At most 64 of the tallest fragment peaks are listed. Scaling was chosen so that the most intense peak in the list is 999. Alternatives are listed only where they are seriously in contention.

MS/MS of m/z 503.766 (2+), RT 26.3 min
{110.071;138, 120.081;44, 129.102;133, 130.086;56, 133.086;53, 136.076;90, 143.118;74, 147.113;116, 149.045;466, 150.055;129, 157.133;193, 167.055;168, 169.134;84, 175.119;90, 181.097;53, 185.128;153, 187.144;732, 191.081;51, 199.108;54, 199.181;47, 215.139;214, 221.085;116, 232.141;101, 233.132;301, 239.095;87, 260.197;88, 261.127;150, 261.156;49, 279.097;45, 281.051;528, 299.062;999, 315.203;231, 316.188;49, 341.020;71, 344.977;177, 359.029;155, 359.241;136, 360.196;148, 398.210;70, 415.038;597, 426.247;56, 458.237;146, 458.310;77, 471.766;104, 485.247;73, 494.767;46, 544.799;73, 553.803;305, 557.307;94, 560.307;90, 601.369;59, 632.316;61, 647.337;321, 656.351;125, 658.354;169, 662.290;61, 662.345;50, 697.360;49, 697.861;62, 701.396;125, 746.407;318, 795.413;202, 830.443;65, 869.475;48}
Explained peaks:
| m/z | ion |
|---|---|
| 147.11 | y1 |
| 260.20 | y2 |
| 560.31 | y6 |
| 647.34 | y7 |
| 746.41 | y8 |
| 261.13 | b2 |
| 360.20 | b3 |
| 632.32 | b7 |
| 129.10 | y1-H2O |
| 130.09 | y1-NH3 |
| 233.13 | a2 |
| 471.77 | prec-CH4SO²⁺ |
| 494.77 | prec-H2O²⁺ |
Sequences that fit:
1) M(ox)LVSGAGDIK	0.99
Share of listed intensity explained: 19%
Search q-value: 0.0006
Residues the ladder does not order: M1-L2, G5-G7

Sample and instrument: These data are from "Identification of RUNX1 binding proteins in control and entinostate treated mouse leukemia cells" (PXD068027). Sampled organism(s): Mus musculus. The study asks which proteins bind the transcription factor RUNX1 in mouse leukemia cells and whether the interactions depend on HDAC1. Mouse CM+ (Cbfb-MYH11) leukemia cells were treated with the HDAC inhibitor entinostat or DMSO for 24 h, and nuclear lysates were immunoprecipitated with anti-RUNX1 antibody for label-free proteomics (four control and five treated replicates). The sample: strain: CM+ leukemia cells (Cbfb+/56M, Mx1-Cre+), mixed C57BL/6;129S background; material: leukemia cells, nuclear lysate; health: acute myeloid leukemia; treatment: entinostat; time: 24 h; extract: anti-RUNX1 immunoprecipitation. Enzyme used for proteolysis: trypsin. Note that the data were acquired on Orbitrap Fusion Lumos with HCD fragmentation.